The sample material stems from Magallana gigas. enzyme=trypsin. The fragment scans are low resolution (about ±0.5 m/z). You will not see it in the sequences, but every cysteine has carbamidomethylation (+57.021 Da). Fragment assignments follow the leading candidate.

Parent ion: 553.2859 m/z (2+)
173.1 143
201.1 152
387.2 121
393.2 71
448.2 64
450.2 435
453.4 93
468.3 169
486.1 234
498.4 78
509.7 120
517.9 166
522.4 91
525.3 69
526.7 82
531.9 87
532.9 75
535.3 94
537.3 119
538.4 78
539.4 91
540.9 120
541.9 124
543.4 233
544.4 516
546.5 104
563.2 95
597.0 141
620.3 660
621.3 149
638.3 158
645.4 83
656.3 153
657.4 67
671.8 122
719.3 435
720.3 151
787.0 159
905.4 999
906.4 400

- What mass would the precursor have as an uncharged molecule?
  1104.557 Da. Working: subtract the proton mass 1.00728 from the m/z, then multiply by 2.

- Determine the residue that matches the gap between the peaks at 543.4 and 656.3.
  A gap of 112.9 fits leucine or isoleucine (L/I), residue mass 113.1.

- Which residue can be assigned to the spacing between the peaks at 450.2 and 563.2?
  Delta = 113.0; match: leucine or isoleucine (L/I) (residue mass 113.1).

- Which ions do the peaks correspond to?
  - y3, 393.2
- y4, 450.2
- y5, 563.2
- y6, 620.3
- y7, 719.3
- y9, 905.4
- y9++, 453.4
- b2, 201.1
- b4, 387.2
- b5, 486.1
- b6, 543.4
- b7, 656.3
- b5-H2O, 468.3
- b6-H2O, 525.3
- b7-H2O, 638.3
- a2, 173.1
- precursor-H2O++, 544.4
- y6 13C, 621.3
- b7 13C, 657.4
- y7 13C, 720.3
- y9 13C, 906.4

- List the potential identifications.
  TVGEVGLGSMR
Confidence: 0.99

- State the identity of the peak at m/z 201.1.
  The m/z 201.1 peak is b2, meaning the first 2 residues (TV), charge 1+.

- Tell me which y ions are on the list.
  y3, y4, y5, y6, y7 and y9.